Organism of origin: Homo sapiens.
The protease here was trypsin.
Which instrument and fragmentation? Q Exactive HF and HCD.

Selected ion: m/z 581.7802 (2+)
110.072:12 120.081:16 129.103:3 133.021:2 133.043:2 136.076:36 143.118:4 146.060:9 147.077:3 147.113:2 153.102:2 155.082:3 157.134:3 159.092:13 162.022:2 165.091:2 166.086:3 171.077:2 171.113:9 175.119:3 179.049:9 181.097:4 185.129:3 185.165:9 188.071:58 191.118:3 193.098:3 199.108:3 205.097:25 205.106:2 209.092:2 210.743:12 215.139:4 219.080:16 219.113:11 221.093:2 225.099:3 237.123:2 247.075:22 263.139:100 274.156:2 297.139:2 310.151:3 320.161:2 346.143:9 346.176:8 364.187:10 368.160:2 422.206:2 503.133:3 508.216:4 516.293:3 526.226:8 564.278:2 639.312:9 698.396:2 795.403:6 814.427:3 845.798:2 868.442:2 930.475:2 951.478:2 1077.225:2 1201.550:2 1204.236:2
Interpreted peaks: {"110.072": "imm(H)", "136.076": "imm(Y)", "155.082": "b2-H2O", "159.092": "imm(W)", "205.097": "y1", "310.151": "b3", "320.161": "b6++", "368.160": "y2", "508.216": "b5-H2O", "526.226": "b5", "639.312": "b6", "795.403": "b8"}
Call: TAHSELVGYW (0.99)
Modifications: none
Theoretical neutral mass: 1161.5455 Da
Intensity explained: 24%
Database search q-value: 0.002
Protein's organism: Homo sapiens